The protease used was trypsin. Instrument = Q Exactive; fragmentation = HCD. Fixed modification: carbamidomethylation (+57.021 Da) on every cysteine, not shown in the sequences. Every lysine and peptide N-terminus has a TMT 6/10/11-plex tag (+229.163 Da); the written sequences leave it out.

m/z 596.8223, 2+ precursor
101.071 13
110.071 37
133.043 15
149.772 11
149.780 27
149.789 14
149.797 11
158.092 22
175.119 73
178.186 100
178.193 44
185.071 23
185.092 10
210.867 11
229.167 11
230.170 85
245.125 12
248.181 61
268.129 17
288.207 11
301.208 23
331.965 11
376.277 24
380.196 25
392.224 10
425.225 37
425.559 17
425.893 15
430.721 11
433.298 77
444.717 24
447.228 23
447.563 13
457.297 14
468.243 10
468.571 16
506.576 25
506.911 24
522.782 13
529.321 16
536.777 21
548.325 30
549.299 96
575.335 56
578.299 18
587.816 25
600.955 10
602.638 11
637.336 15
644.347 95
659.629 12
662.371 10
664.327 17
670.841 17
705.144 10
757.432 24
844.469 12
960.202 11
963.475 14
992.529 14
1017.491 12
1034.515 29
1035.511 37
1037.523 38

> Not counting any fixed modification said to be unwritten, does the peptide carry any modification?
No, nothing to report.

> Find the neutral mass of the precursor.
With 1.00728 as the proton mass, (m/z − 1.00728) × 2 = 1191.630 Da.

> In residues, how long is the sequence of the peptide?
It contains 9 residues.

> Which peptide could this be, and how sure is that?
AVEDISSSR
Match confidence: confident

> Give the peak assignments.
549.299 [y5], 644.347 [b4], 230.170 [whole tag], 175.119 [y1], 587.816 [precursor-H2O++], 757.432 [b5], 301.208 [b1], 158.092 [y1-NH3], 664.327 [y6], 529.321 [b3], 844.469 [b6], 245.125 [y2-NH3]

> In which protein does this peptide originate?
Baculoviral IAP repeat-containing protein 2 (BIRC2, Q13490), residues 165 to 173.

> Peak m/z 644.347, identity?
The peak at m/z 644.347 is b4: the first 4 residues (AVED), charge 1+.

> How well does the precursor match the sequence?
Using the theoretical m/z of 596.8222, one obtains an error of +0.2 ppm.

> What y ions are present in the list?
y1, y5 and y6.